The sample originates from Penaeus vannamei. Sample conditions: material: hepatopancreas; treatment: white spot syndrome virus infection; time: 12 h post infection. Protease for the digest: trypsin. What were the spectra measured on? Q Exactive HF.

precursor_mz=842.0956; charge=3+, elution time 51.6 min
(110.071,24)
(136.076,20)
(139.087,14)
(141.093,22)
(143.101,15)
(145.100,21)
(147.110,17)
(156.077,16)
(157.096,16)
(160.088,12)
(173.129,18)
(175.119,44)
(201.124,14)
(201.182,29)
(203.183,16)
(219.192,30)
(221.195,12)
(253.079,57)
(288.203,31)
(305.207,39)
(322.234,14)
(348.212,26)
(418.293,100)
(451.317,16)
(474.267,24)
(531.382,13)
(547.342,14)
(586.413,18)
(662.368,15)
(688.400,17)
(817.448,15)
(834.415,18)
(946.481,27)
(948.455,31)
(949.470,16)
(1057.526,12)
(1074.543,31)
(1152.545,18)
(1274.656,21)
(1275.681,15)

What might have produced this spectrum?
- (itraq8)-IEDGNNFGVSIQEETLGEIR, very high

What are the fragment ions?
175.119 y(1)+
288.203 y(2)+
418.293 b(1)+
474.267 y(4)+
547.342 b(2)+
662.368 b(3)+
688.400 y(6)+
817.448 y(7)+
946.481 y(8)+
1057.526 y(9)-NH3+
1074.543 y(9)+
1274.656 y(11)+

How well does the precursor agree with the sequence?
We calculate m/z 842.0993, so the error is -4.4 ppm.

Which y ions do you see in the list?
y1, y2, y4, y6, y7, y8, y9 and y11.